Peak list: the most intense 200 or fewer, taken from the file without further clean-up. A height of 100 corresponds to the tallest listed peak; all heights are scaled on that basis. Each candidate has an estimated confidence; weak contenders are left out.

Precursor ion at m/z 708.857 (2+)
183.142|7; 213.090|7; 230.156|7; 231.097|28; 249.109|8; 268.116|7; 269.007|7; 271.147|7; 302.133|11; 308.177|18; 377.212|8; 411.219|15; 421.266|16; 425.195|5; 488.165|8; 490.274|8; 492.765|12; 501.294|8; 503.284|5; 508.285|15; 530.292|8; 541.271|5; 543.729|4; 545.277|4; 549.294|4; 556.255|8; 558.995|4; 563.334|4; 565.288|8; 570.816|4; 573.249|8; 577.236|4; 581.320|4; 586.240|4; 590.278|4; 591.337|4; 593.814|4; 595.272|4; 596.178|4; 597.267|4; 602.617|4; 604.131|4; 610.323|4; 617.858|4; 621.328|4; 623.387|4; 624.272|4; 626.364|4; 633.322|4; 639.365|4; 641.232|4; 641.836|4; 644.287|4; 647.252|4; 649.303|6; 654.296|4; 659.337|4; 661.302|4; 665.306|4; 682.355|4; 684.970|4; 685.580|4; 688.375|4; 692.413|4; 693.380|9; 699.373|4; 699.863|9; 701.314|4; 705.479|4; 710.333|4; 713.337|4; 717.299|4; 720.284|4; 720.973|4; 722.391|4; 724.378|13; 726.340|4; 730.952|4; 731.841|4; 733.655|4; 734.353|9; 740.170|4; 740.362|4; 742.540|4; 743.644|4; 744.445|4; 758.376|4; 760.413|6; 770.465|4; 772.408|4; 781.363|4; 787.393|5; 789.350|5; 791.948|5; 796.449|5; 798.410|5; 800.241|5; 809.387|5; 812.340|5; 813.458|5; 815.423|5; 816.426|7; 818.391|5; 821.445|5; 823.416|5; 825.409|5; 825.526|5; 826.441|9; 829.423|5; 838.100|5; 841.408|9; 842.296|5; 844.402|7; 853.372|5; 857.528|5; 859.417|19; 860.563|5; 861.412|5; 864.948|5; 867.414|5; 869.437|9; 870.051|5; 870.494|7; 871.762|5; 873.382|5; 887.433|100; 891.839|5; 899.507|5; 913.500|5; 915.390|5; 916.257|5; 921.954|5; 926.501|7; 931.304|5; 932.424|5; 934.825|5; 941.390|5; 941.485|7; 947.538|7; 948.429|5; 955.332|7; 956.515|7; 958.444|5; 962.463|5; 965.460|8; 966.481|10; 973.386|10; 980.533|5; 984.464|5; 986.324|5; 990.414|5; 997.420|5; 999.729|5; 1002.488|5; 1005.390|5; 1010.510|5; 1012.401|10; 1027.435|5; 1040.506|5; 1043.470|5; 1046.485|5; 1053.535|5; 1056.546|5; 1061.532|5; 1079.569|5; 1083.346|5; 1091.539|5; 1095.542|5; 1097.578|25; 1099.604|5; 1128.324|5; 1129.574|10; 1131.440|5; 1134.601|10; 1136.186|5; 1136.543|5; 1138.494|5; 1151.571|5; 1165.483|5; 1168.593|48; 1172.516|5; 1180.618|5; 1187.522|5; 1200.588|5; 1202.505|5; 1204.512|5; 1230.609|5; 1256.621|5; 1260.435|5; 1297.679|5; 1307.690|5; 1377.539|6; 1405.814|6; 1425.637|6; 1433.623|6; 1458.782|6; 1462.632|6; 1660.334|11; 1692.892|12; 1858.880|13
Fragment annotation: y2-H2O 231.097, y2 249.109, y3-H2O 302.133, b3 308.177, b4 421.266, b5-H2O 490.274, b9^2 492.765, b5 508.285, y5 530.292, b10^2 549.294, b6-H2O 591.337, b12^2 649.303, y6 693.380, precursor-H2O^2 699.863, b7 724.378, b8-H2O 869.437, b8 887.433, b9-H2O 966.481, b9 984.464, b10-H2O 1079.569, y10-H2O 1091.539, b10 1097.578, b11 1168.593, b12 1297.679
Candidate peptides:
1. LGHISTDYPLAET, probability 0.99
Mods: none; Formula: C63H97N15O22; Calculated monoisotopic mass: 1415.6933 Da; Matched intensity: 28%; Species: Homo sapiens; Precursor neutral mass: 1415.699 Da; Order not fixed by the main ion series: L1-H3, T6-D7

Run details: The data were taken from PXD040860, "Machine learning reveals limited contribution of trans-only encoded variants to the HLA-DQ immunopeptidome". Sample origin: Homo sapiens. Experimental condition: run type: fraction series; strain: IHW09093; material: HLA-homozygous B lymphoblastoid cells; medium: RPMI with 15% fetal bovine serum and sodium pyruvate; extract: HLA-DQ-bound peptides (SPVL3 antibody affinity eluate); fraction: RP-HPLC fraction 20. Keep in mind that nobody digested this sample with a protease before measuring it. Tandem mass spectra were obtained on TripleTOF 5600.